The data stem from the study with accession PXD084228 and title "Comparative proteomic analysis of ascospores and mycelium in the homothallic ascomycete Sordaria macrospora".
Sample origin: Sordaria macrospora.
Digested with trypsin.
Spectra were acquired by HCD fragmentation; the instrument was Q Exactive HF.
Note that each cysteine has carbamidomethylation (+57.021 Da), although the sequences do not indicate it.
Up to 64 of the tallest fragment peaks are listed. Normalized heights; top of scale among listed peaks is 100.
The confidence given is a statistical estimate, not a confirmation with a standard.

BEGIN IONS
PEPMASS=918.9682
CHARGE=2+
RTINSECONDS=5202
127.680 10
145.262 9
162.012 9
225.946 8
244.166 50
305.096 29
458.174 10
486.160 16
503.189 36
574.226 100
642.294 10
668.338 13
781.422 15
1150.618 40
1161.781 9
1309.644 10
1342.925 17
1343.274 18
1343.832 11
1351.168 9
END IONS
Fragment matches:
244.166	y2
668.338	y5
781.422	y6
1150.618	y9
503.189	b4
574.226	b5
486.160	b4-NH3
First choice: (pyro)-QYNNAIQQLLYNFPK (confidence 0.90)
Modifications: cyclisation to pyroglutamate on the N-terminus
Bonds covered: 6 of 14
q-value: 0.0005
Protein: Ubiquitin-activating enzyme E1 1 (SMACR_01774, A0A8S9A3E3)
Protein's organism: Sordaria macrospora
Observed mass: 1835.922 Da